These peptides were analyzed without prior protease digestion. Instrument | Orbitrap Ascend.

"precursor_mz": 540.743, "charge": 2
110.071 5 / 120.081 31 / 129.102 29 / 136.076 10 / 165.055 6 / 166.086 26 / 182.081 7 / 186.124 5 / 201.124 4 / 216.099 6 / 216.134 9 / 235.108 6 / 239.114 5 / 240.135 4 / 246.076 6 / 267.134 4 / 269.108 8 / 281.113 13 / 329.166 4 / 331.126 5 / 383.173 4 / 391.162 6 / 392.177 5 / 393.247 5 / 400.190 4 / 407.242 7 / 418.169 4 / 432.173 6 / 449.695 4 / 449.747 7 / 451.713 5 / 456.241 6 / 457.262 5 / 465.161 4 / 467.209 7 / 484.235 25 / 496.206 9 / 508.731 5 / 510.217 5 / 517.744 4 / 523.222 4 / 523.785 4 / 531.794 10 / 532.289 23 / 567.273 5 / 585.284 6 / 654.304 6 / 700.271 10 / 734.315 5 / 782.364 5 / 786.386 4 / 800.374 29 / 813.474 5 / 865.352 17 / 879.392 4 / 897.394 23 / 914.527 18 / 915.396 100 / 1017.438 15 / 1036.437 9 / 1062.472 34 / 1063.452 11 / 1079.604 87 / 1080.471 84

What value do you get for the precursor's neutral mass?
Result 1079.471 Da; calc: (m/z − 1.00728) × 2.

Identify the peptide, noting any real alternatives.
SKMHTSQDF (99%)

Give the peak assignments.
110.071 -> immonium H | 120.081 -> immonium F | 166.086 -> y1 | 216.099 -> internal SQ | 216.134 -> b2 | 239.114 -> internal HT | 269.108 -> internal MH | 281.113 -> y2 | 329.166 -> b3-H2O | 331.126 -> internal SQD | 391.162 -> y3-H2O | 392.177 -> b7-NH3²⁺ | 432.173 -> internal TSQD | 449.695 -> b8-NH3²⁺ | 456.241 -> a4 | 467.209 -> b4-NH3 | 484.235 -> b4 | 496.206 -> y4 | 567.273 -> b5-H2O | 585.284 -> b5 | 654.304 -> b6-H2O | 734.315 -> y6 | 782.364 -> b7-H2O | 800.374 -> b7 | 865.352 -> y7 | 897.394 -> b8-H2O | 915.396 -> b8

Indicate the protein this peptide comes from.
Protein CEBPZOS (CEBPZOS, A8MTT3), residues 32 to 40.

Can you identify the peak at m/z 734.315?
m/z 734.315 is due to y6, that is, the last 6 residues (HTSQDF), charge 1+.